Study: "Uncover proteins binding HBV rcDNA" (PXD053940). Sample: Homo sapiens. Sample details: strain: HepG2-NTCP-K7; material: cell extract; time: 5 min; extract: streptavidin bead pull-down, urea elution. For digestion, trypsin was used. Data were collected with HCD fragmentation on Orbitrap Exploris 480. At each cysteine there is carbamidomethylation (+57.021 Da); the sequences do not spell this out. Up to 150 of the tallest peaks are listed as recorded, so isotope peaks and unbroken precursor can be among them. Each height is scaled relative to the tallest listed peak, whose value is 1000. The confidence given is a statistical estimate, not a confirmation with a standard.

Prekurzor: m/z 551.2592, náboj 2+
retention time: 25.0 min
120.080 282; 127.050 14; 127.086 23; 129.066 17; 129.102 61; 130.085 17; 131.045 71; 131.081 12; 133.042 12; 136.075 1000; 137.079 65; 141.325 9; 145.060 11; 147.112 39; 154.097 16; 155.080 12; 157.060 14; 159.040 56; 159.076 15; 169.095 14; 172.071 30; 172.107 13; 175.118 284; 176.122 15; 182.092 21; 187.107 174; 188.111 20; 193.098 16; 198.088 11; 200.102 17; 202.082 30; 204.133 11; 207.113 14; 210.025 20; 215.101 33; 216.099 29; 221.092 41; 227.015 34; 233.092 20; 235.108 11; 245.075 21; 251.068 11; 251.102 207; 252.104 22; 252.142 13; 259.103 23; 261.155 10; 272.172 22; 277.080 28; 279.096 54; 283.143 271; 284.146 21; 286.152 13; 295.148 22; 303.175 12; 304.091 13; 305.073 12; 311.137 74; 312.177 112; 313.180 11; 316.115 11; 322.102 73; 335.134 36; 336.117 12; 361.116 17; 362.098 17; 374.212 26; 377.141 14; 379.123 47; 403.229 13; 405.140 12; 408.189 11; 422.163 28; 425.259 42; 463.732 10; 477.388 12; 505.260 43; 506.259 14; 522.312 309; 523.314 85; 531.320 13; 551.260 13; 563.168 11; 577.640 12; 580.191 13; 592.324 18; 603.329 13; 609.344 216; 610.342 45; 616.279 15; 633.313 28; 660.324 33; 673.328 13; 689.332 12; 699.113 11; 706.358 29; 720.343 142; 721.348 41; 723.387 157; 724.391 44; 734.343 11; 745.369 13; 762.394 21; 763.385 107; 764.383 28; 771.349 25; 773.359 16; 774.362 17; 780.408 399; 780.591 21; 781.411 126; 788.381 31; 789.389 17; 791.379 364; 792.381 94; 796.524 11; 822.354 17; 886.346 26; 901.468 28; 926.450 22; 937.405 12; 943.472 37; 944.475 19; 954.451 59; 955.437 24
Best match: (+43.01)-DYGNSPLHR (confidence 80%)
Neutral mass: 1100.504 Da
Assignments: a1+ at 131.045; immonium Y at 136.075; immonium Y 13C at 137.079; b1+ at 159.040; GN internal at 172.071; y1+ at 175.118; y1+ 13C at 176.122; YG-CO internal at 193.098; NS internal at 202.082; YG internal at 221.092; GNS internal at 259.103; y2-NH3+ at 295.148; b2-H2O+ at 304.091; y2+ at 312.177; y2+ 13C at 313.180; b2+ at 322.102; YGN internal at 335.134; b3-H2O+ at 361.116; b3+ at 379.123; YGNS internal at 422.163; y3+ at 425.259; y4+ at 522.312; y4+ 13C at 523.314; b5-NH3+ at 563.168; y5-NH3+ at 592.324; y5+ at 609.344; y5+ 13C at 610.342; y6-NH3+ at 706.358; y6+ at 723.387; y6+ 13C at 724.391; y7-H2O+ at 762.394; y7-NH3+ at 763.385; y7-NH3+ 13C at 764.383; y7+ at 780.408; y7+ 13C at 781.411; y8-NH3+ at 926.450; y8+ at 943.472; y8+ 13C at 944.475